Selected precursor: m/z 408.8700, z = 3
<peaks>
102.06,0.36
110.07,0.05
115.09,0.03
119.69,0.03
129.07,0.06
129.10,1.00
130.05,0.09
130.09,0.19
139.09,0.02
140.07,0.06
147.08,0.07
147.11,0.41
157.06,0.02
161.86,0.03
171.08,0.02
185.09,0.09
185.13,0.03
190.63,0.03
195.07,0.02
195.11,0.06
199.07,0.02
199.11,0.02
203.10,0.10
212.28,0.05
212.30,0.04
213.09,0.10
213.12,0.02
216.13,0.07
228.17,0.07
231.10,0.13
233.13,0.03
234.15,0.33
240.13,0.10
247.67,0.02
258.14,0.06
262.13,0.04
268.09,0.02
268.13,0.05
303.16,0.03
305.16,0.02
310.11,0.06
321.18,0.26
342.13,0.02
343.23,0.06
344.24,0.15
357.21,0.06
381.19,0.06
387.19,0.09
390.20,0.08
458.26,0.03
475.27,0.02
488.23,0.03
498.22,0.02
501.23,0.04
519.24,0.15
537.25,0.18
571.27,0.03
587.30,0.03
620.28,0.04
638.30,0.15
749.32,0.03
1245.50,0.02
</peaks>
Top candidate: VKETETESSSK, 99%
Modifications: none
Formula: C49H85N13O23
Share of listed intensity explained: 61%
Backbone bonds with an ion: 8 of 10
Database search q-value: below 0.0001
Protein: Uncharacterized protein YerC (yerC, Q7BVT7)
Residues: 94-104
Organism: Bacillus subtilis
Measured neutral mass: 1223.588 Da
Labelled peaks:
- y1 +K, 147.11
- y2 +S, 234.15
- y3 +S, 321.18
- y5 +ES, 537.25
- y6 +T, 638.30
- b2 +VK, 228.17
- b3 +E, 357.21
- b4 +T, 458.26
- b5 +E, 587.30
- y1-H2O, 129.10
- y1-NH3, 130.09
- y2-H2O, 216.13
- y3-H2O, 303.16
- y4-H2O, 390.20
- y5-H2O, 519.24
- int. KETE, 488.23
- Imm-E, 102.06

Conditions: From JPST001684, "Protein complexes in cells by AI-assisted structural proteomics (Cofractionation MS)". Sample organism: Bacillus subtilis subsp. subtilis str. 168. The sample: strain: 168. Protease for the digest: trypsin. MS/MS acquired on Q Exactive.